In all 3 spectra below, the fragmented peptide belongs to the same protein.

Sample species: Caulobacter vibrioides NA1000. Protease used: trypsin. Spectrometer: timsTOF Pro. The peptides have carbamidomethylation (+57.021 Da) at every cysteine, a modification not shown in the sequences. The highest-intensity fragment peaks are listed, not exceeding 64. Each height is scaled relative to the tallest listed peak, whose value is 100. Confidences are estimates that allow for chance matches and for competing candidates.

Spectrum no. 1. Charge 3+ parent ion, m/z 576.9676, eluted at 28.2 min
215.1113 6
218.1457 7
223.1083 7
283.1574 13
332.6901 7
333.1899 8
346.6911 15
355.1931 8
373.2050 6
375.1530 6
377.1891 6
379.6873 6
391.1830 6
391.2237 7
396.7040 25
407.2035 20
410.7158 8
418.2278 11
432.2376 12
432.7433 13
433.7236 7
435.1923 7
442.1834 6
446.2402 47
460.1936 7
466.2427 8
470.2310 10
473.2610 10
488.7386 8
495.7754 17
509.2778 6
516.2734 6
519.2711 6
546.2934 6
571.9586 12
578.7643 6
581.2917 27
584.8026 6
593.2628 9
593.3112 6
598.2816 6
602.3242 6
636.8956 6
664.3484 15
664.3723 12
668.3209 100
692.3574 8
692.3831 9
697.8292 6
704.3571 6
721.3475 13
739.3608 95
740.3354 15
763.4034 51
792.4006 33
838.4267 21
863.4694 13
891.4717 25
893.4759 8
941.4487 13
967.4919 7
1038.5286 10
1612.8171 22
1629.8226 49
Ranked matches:
- VPTAHSVAQVASYAEAK [99%]
Matched peaks:
m/z 218.15: y2
m/z 346.69: b7++
m/z 373.21: b8-H2O++
m/z 407.20: internal-PTAH
m/z 410.72: y8-H2O++
m/z 418.23: y4
m/z 446.24: b9++
m/z 495.78: b10++
m/z 519.27: y10++
m/z 581.29: y5
m/z 593.31: b6
m/z 668.32: y6
m/z 692.38: b7
m/z 721.35: y7-H2O
m/z 739.36: y7
m/z 763.40: b8
m/z 838.43: y8
m/z 863.47: a9
m/z 891.47: b9
m/z 1612.82: y16-NH3
m/z 1629.82: y16

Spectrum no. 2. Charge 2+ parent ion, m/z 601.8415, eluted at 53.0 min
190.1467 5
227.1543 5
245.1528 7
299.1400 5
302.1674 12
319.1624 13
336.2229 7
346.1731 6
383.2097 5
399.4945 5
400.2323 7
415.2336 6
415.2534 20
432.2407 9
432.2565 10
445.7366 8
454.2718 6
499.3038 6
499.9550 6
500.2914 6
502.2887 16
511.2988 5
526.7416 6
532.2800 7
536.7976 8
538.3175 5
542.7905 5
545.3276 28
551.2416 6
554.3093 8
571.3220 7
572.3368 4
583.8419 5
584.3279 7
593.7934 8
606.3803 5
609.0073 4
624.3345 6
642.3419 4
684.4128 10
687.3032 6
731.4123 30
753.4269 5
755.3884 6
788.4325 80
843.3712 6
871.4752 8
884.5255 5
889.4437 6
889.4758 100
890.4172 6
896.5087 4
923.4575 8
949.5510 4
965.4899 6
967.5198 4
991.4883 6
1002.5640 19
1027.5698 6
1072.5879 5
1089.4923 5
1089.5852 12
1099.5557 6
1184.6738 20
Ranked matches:
- LSLTGWLLGDK [99%]
Matched peaks:
m/z 319.16: y3
m/z 415.25: b4
m/z 432.24: y4
m/z 454.27: b5-H2O
m/z 536.80: y10-NH3++
m/z 545.33: y5
m/z 731.41: y6
m/z 753.43: b7-H2O
m/z 788.43: y7
m/z 871.48: y8-H2O
m/z 884.53: b8
m/z 889.48: y8
m/z 1002.56: y9
m/z 1072.59: y10-NH3
m/z 1089.59: y10

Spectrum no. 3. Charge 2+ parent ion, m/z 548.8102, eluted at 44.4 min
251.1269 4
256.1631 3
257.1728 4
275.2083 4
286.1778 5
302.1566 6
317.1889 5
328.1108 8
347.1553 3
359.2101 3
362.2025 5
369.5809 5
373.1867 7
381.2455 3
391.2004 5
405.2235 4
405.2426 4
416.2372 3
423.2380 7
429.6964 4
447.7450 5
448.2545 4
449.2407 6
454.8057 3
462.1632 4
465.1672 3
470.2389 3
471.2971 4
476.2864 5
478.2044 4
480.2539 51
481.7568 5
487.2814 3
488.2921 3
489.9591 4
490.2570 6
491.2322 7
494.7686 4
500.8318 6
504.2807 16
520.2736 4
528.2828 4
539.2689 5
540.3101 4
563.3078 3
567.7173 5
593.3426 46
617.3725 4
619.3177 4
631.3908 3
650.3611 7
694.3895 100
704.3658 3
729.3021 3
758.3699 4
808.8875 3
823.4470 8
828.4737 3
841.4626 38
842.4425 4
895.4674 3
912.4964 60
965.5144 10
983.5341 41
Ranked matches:
- LAAFTLGFTR [99%]
Matched peaks:
m/z 256.16: b3
m/z 391.20: internal-AAFT
m/z 405.22: y3-H2O
m/z 423.24: y3
m/z 447.75: y8-H2O++
m/z 476.29: a5
m/z 480.25: y4
m/z 504.28: b5
m/z 593.34: y5
m/z 617.37: b6
m/z 694.39: y6
m/z 823.45: y7-H2O
m/z 841.46: y7
m/z 895.47: y8-NH3
m/z 912.50: y8
m/z 965.51: y9-H2O
m/z 983.53: y9

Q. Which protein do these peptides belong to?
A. Prolyl 4-hydroxylase, alpha subunit (CCNA_02912, A0A0H3CBT9).

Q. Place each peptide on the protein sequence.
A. LAAFTLGFTR (168-177), VPTAHSVAQVASYAEAK (212-228), LSLTGWLLGDK (230-240).

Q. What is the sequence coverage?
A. Of 243 residues, they cover 38 (16%).